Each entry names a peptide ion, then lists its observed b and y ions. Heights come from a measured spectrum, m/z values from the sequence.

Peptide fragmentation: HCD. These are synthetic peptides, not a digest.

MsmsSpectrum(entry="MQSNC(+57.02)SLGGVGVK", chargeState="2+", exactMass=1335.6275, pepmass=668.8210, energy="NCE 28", peaks=[(147.1128, 0.09, "y1"), (246.1812, 0.03, "y2"), (260.1064, 0.68, "b2"), (303.2027, 0.19, "y3"), (347.1384, 0.12, "b3"), (402.2711, 0.04, "y4"), (438.7340, 0.02, "y9++"), (459.2926, 0.08, "y5"), (461.1813, 0.04, "b4"), (495.7555, 0.01, "y10++"), (516.3140, 0.30, "y6"), (539.2715, 0.02, "y11++"), (603.3008, 0.10, "y12++"), (621.2119, 0.03, "b5"), (629.3981, 0.12, "y7"), (708.2440, 0.01, "b6"), (716.4301, 0.24, "y8"), (821.3281, 0.01, "b7"), (876.4608, 0.19, "y9"), (878.3495, 0.01, "b8"), (935.3710, 0.01, "b9"), (990.5037, 0.20, "y10"), (1034.4393, 0.01, "b10"), (1077.5358, 1.00, "y11"), (1091.4608, 0.01, "b11"), (1190.5293, 0.01, "b12"), (1205.5942, 0.04, "y12")])

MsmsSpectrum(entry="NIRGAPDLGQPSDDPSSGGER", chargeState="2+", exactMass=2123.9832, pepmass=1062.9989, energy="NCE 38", peaks=[(175.1190, 0.11, "y1"), (228.1343, 0.03, "b2"), (361.1830, 0.01, "y3"), (384.2354, 0.06, "b3"), (418.2045, 0.02, "y4"), (441.2568, 0.02, "b4"), (505.2365, 0.01, "y5"), (512.2939, 0.03, "b5"), (592.2686, 0.01, "y6"), (689.3213, 1.00, "y7"), (724.3737, 0.31, "b7"), (804.3483, 0.07, "y8"), (837.4577, 0.01, "b8"), (894.4792, 0.02, "b9"), (1022.5378, 0.05, "b10"), (1103.4600, 0.06, "y11"), (1206.6226, 0.01, "b12"), (1288.5400, 0.02, "y13"), (1321.6495, 0.10, "b13"), (1401.6240, 0.05, "y14"), (1436.6764, 0.19, "b14"), (1613.7037, 0.01, "y16"), (1741.7623, 0.01, "y18")])

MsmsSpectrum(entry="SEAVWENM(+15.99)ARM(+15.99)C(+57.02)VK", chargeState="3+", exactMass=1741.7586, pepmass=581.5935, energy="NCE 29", peaks=[(147.1128, 0.09, "y1"), (217.0819, 0.76, "b2"), (246.1812, 0.02, "y2"), (288.1190, 0.61, "b3"), (387.1874, 0.06, "b4"), (521.2355, 0.10, "y8++"), (573.2667, 0.04, "b5"), (585.7568, 0.23, "y9++"), (678.7965, 1.00, "y10++"), (709.3484, 0.01, "y5"), (728.3307, 0.36, "y11++"), (763.8492, 0.72, "y12++"), (780.3855, 0.01, "y6"), (828.3705, 0.01, "y13++"), (1041.4639, 0.02, "y8"), (1170.5065, 0.01, "y9")])

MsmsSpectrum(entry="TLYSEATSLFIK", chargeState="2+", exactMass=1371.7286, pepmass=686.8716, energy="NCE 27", peaks=[(147.1128, 0.08, "y1"), (215.1390, 1.00, "b2"), (260.1969, 0.06, "y2"), (378.2024, 0.14, "b3"), (407.2653, 0.11, "y3"), (454.7580, 0.01, "y8++"), (465.2344, 0.04, "b4"), (498.2740, 0.01, "y9++"), (520.3494, 0.05, "y4"), (579.8057, 0.16, "y10++"), (594.2770, 0.02, "b5"), (607.3813, 0.10, "y5"), (636.3477, 0.01, "y11++"), (665.3141, 0.01, "b6"), (708.4291, 0.19, "y6"), (766.3618, 0.01, "b7"), (779.4662, 0.27, "y7"), (853.3938, 0.01, "b8"), (908.5088, 0.22, "y8"), (966.4778, 0.01, "b9"), (995.5408, 0.56, "y9"), (1113.5463, 0.01, "b10"), (1158.6041, 0.76, "y10"), (1226.6304, 0.01, "b11"), (1271.6882, 0.01, "y11")])

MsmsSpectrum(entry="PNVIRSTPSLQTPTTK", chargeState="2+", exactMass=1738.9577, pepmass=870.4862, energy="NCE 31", peaks=[(147.1128, 0.06, "y1"), (212.1030, 0.15, "b2"), (248.1605, 0.28, "y2"), (311.1714, 0.08, "b3"), (349.2082, 0.08, "y3"), (446.2609, 1.00, "y4"), (476.7642, 0.04, "b9++"), (547.3086, 0.23, "y5"), (597.3355, 0.15, "b11++"), (647.8593, 0.08, "b12++"), (768.4363, 0.18, "b7"), (788.4512, 0.05, "y7"), (797.4334, 0.07, "b15++"), (952.5211, 0.05, "b9"), (972.5360, 0.17, "y9"), (1065.6051, 0.22, "b10"), (1193.6637, 0.32, "b11"), (1294.7114, 0.61, "b12")])

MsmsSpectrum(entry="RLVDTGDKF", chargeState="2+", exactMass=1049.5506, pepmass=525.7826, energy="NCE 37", peaks=[(166.0863, 0.09, "y1"), (270.1924, 0.03, "b2"), (294.1812, 0.11, "y2"), (369.2609, 0.09, "b3"), (391.1900, 0.01, "y7++"), (409.2082, 0.02, "y3"), (443.2431, 0.02, "b8++"), (466.2296, 0.01, "y4"), (484.2878, 0.50, "b4"), (567.2773, 0.04, "y5"), (585.3355, 0.09, "b5"), (642.3569, 0.24, "b6"), (682.3043, 0.01, "y6"), (757.3839, 1.00, "b7"), (885.4789, 0.08, "b8")])

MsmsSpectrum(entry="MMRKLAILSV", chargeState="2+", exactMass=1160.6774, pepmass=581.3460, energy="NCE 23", peaks=[(118.0863, 0.03, "y1"), (205.1183, 0.26, "y2"), (263.0883, 0.03, "b2"), (318.2024, 0.17, "y3"), (422.7484, 0.24, "b7++"), (479.2905, 1.00, "b8++"), (522.8065, 0.48, "b9++"), (660.3684, 0.05, "b5"), (731.4055, 0.09, "b6"), (844.4896, 0.41, "b7"), (957.5736, 0.28, "b8")])

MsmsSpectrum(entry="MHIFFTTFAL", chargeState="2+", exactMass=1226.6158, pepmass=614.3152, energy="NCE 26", peaks=[(132.1019, 0.59, "y1"), (203.1390, 1.00, "y2"), (439.7151, 0.25, "b7++"), (529.2592, 0.16, "b4"), (548.7679, 0.21, "b9++"), (676.3276, 0.25, "b5"), (777.3752, 0.20, "b6"), (878.4229, 0.88, "b7"), (1025.4913, 0.89, "b8"), (1096.5284, 0.59, "b9")])

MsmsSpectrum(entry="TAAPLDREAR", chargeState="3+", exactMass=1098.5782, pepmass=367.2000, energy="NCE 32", peaks=[(173.0921, 0.44, "b2"), (175.1190, 0.21, "y1"), (244.1292, 0.03, "b3"), (246.1561, 0.32, "y2"), (266.1535, 0.34, "y4++"), (323.6670, 0.04, "y5++"), (375.1987, 0.07, "y3"), (380.2090, 0.20, "y6++"), (428.7354, 0.89, "y7++"), (464.2540, 1.00, "y8++"), (499.7725, 0.55, "y9++"), (725.3940, 0.06, "b7")])

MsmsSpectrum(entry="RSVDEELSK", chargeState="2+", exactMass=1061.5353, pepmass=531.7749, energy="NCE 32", peaks=[(147.1128, 0.38, "y1"), (234.1448, 0.71, "y2"), (244.1404, 0.01, "b2"), (294.1428, 0.01, "b5++"), (343.2088, 0.03, "b3"), (347.2289, 0.20, "y3"), (358.6641, 0.04, "b6++"), (415.2061, 0.01, "b7++"), (458.2358, 0.39, "b4"), (458.7222, 0.05, "b8++"), (476.2715, 0.07, "y4"), (587.2784, 0.28, "b5"), (605.3141, 0.16, "y5"), (716.3210, 1.00, "b6"), (720.3410, 0.02, "y6"), (819.4094, 0.02, "y7"), (829.4050, 0.59, "b7"), (906.4415, 0.04, "y8"), (916.4371, 0.32, "b8")])

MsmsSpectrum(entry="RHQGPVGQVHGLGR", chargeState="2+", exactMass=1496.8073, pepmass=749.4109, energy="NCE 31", peaks=[(175.1190, 0.36, "y1"), (294.1673, 0.16, "b2"), (402.2459, 0.21, "y4"), (422.2259, 0.24, "b3"), (577.3023, 0.30, "b11++"), (662.3551, 0.38, "b13++"), (671.3604, 1.00, "y13++"), (732.3900, 0.77, "b7"), (959.5170, 0.33, "b9"), (1076.5959, 0.28, "y11"), (1096.5759, 0.22, "b10"), (1204.6545, 0.22, "y12"), (1341.7135, 0.66, "y13")])

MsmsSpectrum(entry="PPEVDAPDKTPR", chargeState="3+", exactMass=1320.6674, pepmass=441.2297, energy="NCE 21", peaks=[(175.1190, 0.01, "y1"), (195.1128, 0.01, "b2"), (251.1608, 0.07, "y4++"), (272.1717, 0.03, "y2"), (308.6743, 0.01, "y5++"), (324.1554, 0.01, "b3"), (357.2007, 0.18, "y6++"), (373.2194, 0.09, "y3"), (392.7192, 0.79, "y7++"), (423.2238, 0.01, "b4"), (450.2327, 0.01, "y8++"), (499.7669, 0.06, "y9++"), (501.3144, 0.05, "y4"), (538.2507, 0.42, "b5"), (564.2882, 0.09, "y10++"), (609.2878, 0.15, "b6"), (612.8146, 1.00, "y11++"), (616.3413, 0.07, "y5"), (713.3940, 0.05, "y6"), (784.4312, 0.01, "y7"), (821.3676, 0.08, "b8"), (899.4581, 0.01, "y8"), (998.5266, 0.02, "y9")])

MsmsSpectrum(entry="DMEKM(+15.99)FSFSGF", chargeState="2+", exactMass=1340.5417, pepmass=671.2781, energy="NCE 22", peaks=[(166.0863, 1.00, "y1"), (223.1077, 0.58, "y2"), (247.0747, 0.16, "b2"), (310.1397, 0.49, "y3"), (376.1173, 0.09, "b3"), (457.2082, 0.20, "y4"), (516.7119, 0.12, "b8++"), (544.2402, 0.09, "y5"), (560.2279, 0.21, "b9++"), (798.3161, 0.10, "b6"), (885.3481, 0.15, "b7"), (966.4390, 0.16, "y8"), (1032.4165, 0.24, "b8"), (1095.4816, 0.12, "y9"), (1119.4485, 0.17, "b9"), (1176.4700, 0.09, "b10")])

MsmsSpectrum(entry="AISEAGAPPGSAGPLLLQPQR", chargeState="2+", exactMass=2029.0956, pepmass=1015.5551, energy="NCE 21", peaks=[(175.1190, 0.02, "y1"), (185.1284, 0.01, "b2"), (272.1605, 0.01, "b3"), (303.1775, 0.01, "y2"), (400.2303, 0.18, "y3"), (472.2402, 0.03, "b5"), (528.2889, 0.08, "y4"), (529.2617, 0.04, "b6"), (600.2988, 0.36, "b7"), (641.3729, 0.05, "y5"), (667.3830, 0.01, "y13++"), (697.3515, 0.03, "b8"), (715.9094, 1.00, "y14++"), (751.4279, 0.03, "y15++"), (754.4570, 0.02, "y6"), (779.9387, 0.03, "y16++"), (794.4043, 0.01, "b9"), (815.4572, 0.03, "y17++"), (879.9785, 0.01, "y18++"), (923.4945, 0.03, "y19++"), (938.4578, 0.02, "b11"), (964.5938, 0.02, "y8"), (1009.4949, 0.03, "b12"), (1021.6153, 0.05, "y9"), (1066.5164, 0.01, "b13"), (1092.6523, 0.03, "y10"), (1179.6844, 0.01, "y11"), (1236.7059, 0.01, "y12"), (1276.6532, 0.01, "b15"), (1333.7587, 0.04, "y13"), (1389.7373, 0.02, "b16"), (1430.8114, 0.47, "y14"), (1501.8485, 0.01, "y15"), (1502.8213, 0.03, "b17"), (1558.8700, 0.03, "y16"), (1629.9071, 0.01, "y17"), (1630.8799, 0.05, "b18"), (1855.9912, 0.01, "b20")])